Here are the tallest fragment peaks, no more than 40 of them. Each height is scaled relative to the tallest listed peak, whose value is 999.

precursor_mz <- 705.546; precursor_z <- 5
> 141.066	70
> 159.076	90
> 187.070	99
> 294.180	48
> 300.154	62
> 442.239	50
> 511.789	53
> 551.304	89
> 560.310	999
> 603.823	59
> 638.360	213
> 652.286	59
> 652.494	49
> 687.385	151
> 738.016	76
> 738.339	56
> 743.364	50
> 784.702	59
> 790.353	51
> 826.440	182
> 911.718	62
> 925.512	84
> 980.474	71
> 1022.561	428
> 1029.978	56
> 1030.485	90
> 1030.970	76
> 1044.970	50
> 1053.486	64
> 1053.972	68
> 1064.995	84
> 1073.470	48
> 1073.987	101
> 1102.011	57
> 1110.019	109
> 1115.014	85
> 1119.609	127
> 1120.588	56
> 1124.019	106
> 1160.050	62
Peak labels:
mz,ion
159.08,a2
187.07,b2
294.18,int PPV
300.15,b3
442.24,y4
511.79,y10(2+)
551.30,y11-18(2+)
560.31,y11(2+)
603.82,y12(2+)
638.36,y6
826.44,y8
925.51,y9
1022.56,y10
1029.98,b19(2+)
1030.49,b19(2+) 13C
1115.01,b21-18(2+)
1119.61,y11
1124.02,b21(2+)
Candidate sequences: {"ADLEC[+57.0215]SSPYKPRPPQSSTGSTASPPVSTPVTGHK": 0.90}
Monoisotopic mass: 3522.7049 Da | Cleavages seen: 11 of 33 | Taxon: Homo sapiens

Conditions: organism=Homo sapiens. Fragmentation mode: HCD.